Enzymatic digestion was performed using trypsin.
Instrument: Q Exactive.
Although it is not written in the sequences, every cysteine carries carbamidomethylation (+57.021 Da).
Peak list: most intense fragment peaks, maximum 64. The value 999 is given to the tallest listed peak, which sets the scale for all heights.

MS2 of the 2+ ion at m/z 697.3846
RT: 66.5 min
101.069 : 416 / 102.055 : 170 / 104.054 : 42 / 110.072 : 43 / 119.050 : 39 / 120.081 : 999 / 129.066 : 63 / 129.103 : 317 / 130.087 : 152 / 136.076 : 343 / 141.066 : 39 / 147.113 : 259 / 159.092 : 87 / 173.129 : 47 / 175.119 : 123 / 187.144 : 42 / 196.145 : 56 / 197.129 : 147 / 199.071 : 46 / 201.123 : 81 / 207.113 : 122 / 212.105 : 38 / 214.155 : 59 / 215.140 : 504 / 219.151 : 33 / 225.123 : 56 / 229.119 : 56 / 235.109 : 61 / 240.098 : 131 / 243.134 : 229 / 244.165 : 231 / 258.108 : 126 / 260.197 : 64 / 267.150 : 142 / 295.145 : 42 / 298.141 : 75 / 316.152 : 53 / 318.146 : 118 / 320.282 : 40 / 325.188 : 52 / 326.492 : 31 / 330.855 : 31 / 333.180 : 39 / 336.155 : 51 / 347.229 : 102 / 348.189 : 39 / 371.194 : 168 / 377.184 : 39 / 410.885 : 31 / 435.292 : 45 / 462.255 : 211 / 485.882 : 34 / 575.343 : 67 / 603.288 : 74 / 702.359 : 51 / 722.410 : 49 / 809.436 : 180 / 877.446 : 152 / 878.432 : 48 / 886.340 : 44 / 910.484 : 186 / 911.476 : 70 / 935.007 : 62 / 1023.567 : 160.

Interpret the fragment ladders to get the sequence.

The 2+ precursor at m/z 697.3846 corresponds to a neutral mass of 1392.755 Da.

The y series is read from the C-terminus and starts from water plus a proton (19.018):
y1 147.113: +128.095 = K
y2 260.197: +113.084 = L/I
y3 347.229: +87.032 = S
y4 462.255: +115.026 = D
y5 575.343: +113.088 = L/I
y6 722.410: +147.067 = F
y7 809.436: +87.026 = S
y8 910.484: +101.048 = T
y9 1023.567: +113.083 = L/I
From the last y ion to the whole peptide (MH+): 370.19 = a gap, not read here

Stepping through the b ions from the N-terminus, beginning from a proton (1.007):
b2 243.134: +242.127 = possibly E + L/I, or K + N (order not shown)
b3 371.194: +128.060 = Q

So far the sequence reads (242.127 Da)QLTSFLDSLK, with masses in place of the unread parts. L stands for leucine or isoleucine, which have the same mass.

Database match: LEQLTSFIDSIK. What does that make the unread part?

LE accounts for the 242.127 gap (calc. 242.127).
Peptide mass: 1392.750 Da (calculated).

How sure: 0.99
Peak annotations: Imm-F = 120.08 | a2 = 215.14 | Imm-Q = 101.07 | y1-H2O = 129.10 | y1 = 147.11 | b2 = 243.13 | y4 = 462.26 | y8 = 910.48 | y7 = 809.44 | Imm-E = 102.06 | b3 = 371.19 | y9 = 1023.57 | y1-NH3 = 130.09 | EQ-H2O internal = 240.10 | EQ internal = 258.11 | SF-CO internal = 207.11 | TSF-H2O internal = 318.15 | y3 = 347.23 | SI internal = 201.12 | IDS-H2O internal = 298.14 | y5 = 575.34 | y2 = 260.20 | SF internal = 235.11 | ID internal = 229.12 | b2-H2O = 225.12 | IDS internal = 316.15 | TSF internal = 336.16 | y6 = 722.41 | SI-CO internal = 173.13 | SFI internal = 348.19